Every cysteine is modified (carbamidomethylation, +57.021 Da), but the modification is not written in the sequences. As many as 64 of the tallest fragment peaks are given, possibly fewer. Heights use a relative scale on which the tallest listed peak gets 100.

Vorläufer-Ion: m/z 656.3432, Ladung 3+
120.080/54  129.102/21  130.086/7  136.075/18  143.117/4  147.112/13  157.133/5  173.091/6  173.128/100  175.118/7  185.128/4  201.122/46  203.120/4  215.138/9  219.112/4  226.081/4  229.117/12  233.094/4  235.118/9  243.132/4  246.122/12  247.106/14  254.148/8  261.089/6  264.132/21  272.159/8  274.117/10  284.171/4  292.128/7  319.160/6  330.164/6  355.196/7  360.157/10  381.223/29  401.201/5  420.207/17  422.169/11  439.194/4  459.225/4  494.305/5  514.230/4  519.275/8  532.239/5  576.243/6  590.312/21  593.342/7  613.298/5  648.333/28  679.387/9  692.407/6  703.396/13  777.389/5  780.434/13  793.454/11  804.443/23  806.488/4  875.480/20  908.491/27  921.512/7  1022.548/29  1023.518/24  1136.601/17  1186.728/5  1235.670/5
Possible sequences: {"SIATVEMVIDGATGQLPHK": "99%"}
Modifications: none | Chemical formula: C85H143N23O28S | Precursor mass error: -5.9 ppm | Share of listed intensity explained: 44% | Bond coverage: 12 of 18 | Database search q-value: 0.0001 | Source protein: Titin (Ttn, A2ASS6) | Location: 233-251 | Species: Mus musculus | Measured neutral mass: 1966.008 Da
Peak identities: {"147.112": "y1", "284.171": "y2", "381.223": "y3", "494.305": "y4", "679.387": "y6", "780.434": "y7", "908.491": "y9", "1023.518": "y10", "1136.601": "y11", "1235.670": "y12", "201.122": "b2", "272.159": "b3", "129.102": "y1-H2O", "130.086": "y1-NH3", "254.148": "b3-H2O", "355.196": "b4-H2O", "173.128": "a2", "330.164": "internal-TVE", "360.157": "internal-VEM", "401.201": "internal-ATVE", "459.225": "internal-VEMV"}

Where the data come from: The sample was taken from Mus musculus. Sample conditions: strain: C57BL/6J; material: quadriceps muscle; extract: multiplexed kinase inhibitor bead enrichment. Digestion enzyme: trypsin. Fragment spectra were generated by HCD and measured on Q Exactive HF.